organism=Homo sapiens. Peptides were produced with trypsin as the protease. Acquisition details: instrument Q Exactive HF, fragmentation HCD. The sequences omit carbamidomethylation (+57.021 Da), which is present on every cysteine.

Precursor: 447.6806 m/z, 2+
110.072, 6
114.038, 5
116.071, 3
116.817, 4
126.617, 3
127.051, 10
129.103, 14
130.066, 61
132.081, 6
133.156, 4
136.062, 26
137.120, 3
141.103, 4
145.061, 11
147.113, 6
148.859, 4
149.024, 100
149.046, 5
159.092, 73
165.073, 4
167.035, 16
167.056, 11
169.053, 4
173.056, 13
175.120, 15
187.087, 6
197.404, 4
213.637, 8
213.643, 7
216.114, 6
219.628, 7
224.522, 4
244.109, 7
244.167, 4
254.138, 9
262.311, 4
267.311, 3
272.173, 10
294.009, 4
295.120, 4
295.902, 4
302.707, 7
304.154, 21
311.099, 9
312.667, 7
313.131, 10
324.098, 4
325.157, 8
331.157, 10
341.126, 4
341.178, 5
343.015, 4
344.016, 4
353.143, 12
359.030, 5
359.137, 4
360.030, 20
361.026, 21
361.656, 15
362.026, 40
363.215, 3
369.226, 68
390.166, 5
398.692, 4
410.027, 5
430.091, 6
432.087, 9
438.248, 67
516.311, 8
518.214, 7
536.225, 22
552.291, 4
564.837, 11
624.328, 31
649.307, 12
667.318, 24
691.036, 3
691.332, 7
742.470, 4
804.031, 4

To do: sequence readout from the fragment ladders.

The neutral mass of the precursor (m/z 447.6806, 2+) is 893.347 Da.

Here is the y series, read from the C-terminus and starting from water plus a proton (19.018):
y1 175.120: +156.102 = R
y2 272.173: +97.053 = P
y3 369.226: +97.053 = P
y4 536.225: +166.999 = S(+79.97)
What is left from the last y ion to MH+: 358.13 = a gap of unknown composition

Beginning at a proton (1.007), read the b ions from the N-terminus:
b2 173.056: +172.049 = a gap, perhaps D + G
b3 359.137: +186.081 = W

Result: <gap 172.049>WS(+79.97)PPR, incomplete where a mass is shown.

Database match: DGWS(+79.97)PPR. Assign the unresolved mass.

Gap 172.049 -> DG (172.048)
Total: 893.343 Da calculated, 893.347 Da from the precursor.

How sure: 99%
Peak assignments: 145.061 (a2), 159.092 (imm W), 173.056 (b2), 175.120 (y1), 219.628 (y4-98(2+)), 272.173 (y2), 312.667 (y5-98(2+)), 341.126 (b3-18), 341.178 (y6-98(2+)), 353.143 (y5-17(2+)), 359.137 (b3), 361.656 (y5(2+)), 369.226 (y3), 390.166 (y6(2+)), 398.692 (parent-98(2+)), 438.248 (y4-98), 518.214 (y4-18), 536.225 (y4), 624.328 (y5-98)